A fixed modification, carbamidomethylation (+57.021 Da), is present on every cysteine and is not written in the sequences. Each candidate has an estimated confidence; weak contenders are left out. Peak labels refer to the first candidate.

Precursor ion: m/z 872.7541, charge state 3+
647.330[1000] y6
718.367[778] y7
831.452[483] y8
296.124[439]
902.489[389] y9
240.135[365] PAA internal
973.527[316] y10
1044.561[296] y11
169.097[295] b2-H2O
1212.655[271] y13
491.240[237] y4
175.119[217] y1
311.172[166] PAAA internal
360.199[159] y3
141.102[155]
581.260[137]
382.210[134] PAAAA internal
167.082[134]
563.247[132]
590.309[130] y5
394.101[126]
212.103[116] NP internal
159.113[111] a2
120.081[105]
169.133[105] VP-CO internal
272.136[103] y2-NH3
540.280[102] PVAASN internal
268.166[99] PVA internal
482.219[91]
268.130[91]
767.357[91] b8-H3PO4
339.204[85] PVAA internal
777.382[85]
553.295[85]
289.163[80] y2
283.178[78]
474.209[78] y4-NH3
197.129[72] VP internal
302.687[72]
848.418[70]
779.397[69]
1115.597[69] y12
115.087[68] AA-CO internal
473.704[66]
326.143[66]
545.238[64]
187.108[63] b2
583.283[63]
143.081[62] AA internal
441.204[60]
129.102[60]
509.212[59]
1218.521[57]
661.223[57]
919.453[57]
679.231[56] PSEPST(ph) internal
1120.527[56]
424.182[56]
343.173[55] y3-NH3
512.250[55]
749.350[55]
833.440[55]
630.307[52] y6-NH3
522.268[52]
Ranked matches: {"SVPSEPST(ph)PVAASNPAAAAIAGVMANR": "30%", "SVPSEPSTPVAAS(ph)NPAAAAIAGVMANR": "20%", "SVPSEPS(ph)TPVAASNPAAAAIAGVMANR": "20%", "SVPS(ph)EPSTPVAASNPAAAAIAGVMANR": "15%", "something unlisted": "15%"}

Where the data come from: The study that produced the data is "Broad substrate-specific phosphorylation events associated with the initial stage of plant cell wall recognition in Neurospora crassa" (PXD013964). Source organism: Neurospora crassa. Sample conditions: strain: FGSC 2489; genotype: wild type; medium: Vogel's salts, pre-grown on 2% sucrose; treatment: D-glucose; dose: 2 mM; time: 2 minute; extract: IMAC phosphopeptide enrichment. These spectra were measured on Q Exactive.